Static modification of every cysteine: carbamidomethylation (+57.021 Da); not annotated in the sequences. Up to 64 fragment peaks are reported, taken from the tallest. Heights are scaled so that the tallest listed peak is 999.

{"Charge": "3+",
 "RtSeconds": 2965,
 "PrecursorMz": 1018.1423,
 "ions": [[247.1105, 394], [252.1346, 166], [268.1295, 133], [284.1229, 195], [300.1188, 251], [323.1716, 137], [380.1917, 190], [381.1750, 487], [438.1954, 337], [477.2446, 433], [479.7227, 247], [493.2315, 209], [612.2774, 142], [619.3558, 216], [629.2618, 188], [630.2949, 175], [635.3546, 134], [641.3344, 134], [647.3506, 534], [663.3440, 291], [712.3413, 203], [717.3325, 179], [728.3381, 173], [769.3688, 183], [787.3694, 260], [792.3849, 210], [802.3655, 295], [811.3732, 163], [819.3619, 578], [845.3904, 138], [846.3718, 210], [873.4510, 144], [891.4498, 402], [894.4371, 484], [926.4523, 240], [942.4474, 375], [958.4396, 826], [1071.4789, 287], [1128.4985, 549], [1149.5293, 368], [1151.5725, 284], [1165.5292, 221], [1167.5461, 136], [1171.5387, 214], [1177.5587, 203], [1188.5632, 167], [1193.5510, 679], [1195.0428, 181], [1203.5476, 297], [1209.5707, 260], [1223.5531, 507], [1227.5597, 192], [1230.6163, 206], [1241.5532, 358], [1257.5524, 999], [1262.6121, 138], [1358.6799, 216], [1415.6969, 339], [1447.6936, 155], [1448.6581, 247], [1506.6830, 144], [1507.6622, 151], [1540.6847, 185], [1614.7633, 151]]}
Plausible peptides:
  GLPGPPGAPGPQGFQGPP[Oxidation]GEP[Oxidation]GEPGASGP[Oxidation]MGPR (10%)
  GLPGPPGAPGPQGFQGPP[Oxidation]GEP[Oxidation]GEPGASGPMGP[Oxidation]R (10%)
  GLPGPPGAPGPQGFQGPP[Oxidation]GEP[Oxidation]GEPGASGPM[Oxidation]GPR (10%)
The site of the modification is ambiguous.
Neutral mass: 3051.405 Da
Marked peaks, assuming the first:
252.13 internal PGP
268.13 internal GPP[Oxidation]
284.12 internal GEP
300.12 internal P[Oxidation]GE
323.17 internal PPGA
380.19 internal PGPQ
477.24 internal PGPPGA
612.28 y13-H2O²⁺
619.36 a8
630.29 y6
647.35 b8
717.33 y7
819.36 y17²⁺
845.39 y9
942.45 y10
1071.48 y11
1128.50 y12
1195.04 y25-NH3²⁺
1203.55 y25²⁺
1223.55 y13-H2O
1230.62 b14
1241.55 y13
1358.68 b15
1415.70 b16
1540.68 y16

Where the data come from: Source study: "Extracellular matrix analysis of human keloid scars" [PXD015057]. The sample was sourced from Homo sapiens. Recorded for this sample: material: dermis (de-epithelialized skin); extract: 4 M guanidine hydrochloride (integral ECM fraction). The digestion used trypsin. Acquisition was done on Q Exactive.